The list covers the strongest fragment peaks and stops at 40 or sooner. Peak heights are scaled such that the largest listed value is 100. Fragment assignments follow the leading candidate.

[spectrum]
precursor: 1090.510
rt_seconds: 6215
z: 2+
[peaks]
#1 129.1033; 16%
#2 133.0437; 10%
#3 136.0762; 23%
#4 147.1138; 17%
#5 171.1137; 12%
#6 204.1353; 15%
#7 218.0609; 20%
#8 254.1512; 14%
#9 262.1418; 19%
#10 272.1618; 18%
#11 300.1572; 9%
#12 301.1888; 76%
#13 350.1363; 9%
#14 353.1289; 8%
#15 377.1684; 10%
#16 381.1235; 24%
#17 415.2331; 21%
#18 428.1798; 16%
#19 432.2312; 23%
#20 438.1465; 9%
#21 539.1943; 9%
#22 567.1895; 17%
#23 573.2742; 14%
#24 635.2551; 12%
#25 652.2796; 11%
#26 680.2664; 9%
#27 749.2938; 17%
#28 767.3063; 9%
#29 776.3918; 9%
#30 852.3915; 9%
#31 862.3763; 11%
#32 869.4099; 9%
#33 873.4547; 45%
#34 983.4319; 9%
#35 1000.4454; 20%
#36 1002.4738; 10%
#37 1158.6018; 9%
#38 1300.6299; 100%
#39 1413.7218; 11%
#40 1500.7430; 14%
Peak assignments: 147.1138 = y1, 204.1353 = y2, 301.1888 = y3, 432.2312 = y4, 873.4547 = y9, 1300.6299 = y13, 1413.7218 = y14, 1500.7430 = y15, 218.0609 = b2, 381.1235 = b3, 438.1465 = b4, 567.1895 = b5, 680.2664 = b6, 767.3063 = b7, 129.1033 = y1-H2O, 749.2938 = b7-H2O, 862.3763 = b8-H2O, 133.0437 = a1, 353.1289 = a3, 539.1943 = a5, 652.2796 = a6, 300.1572 = int GEL, 350.1363 = int YGE, 428.1798 = int PSNE, 573.2742 = int PGSSIM, 136.0762 = Imm-Y
Shortlist:
1. C(+57.02)GYGELSLPSNEPGSSIMPGK 99%
Molecular formula: C92H146N24O33S2 | Cleavages seen: 12 of 20 | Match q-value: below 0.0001 | Protein: fumarate hydratase (FUM12, A0A1D8PKV4) | Measured neutral mass: 2179.005 Da

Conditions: The sample originates from Candida albicans. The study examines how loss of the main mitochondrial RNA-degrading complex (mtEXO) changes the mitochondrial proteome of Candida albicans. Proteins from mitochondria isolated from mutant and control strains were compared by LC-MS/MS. Conditions of this sample: material: isolated mitochondria; extract: FASP trypsin digest. Digestion of the proteins employed trypsin. The spectra come from LTQ Orbitrap Elite, and fragmentation was by HCD.